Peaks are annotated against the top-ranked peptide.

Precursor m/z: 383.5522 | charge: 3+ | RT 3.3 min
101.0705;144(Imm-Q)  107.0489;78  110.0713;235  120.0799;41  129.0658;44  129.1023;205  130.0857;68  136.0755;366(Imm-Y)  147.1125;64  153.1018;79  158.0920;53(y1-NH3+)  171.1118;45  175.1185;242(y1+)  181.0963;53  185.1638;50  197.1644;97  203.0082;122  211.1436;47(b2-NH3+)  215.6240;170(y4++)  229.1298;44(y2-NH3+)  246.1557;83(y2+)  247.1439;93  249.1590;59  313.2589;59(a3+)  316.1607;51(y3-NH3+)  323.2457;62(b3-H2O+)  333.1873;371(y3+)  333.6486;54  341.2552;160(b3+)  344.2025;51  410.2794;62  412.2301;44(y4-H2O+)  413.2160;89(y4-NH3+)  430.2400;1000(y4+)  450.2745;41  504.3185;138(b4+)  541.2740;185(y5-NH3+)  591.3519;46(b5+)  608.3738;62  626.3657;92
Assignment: KVIYSQPSAR 0.99
Modifications: none
Calculated monoisotopic mass: 1147.6350 Da
Share of listed intensity explained: 66%
Bonds covered: 7 of 9
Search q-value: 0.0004
Measured neutral mass: 1147.635 Da
Order taken from the database: K1-I3

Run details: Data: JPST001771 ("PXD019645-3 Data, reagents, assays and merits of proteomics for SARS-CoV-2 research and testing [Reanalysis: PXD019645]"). Sample conditions: material: cells. The proteins were cleaved with trypsin. MS used: Orbitrap Fusion Lumos.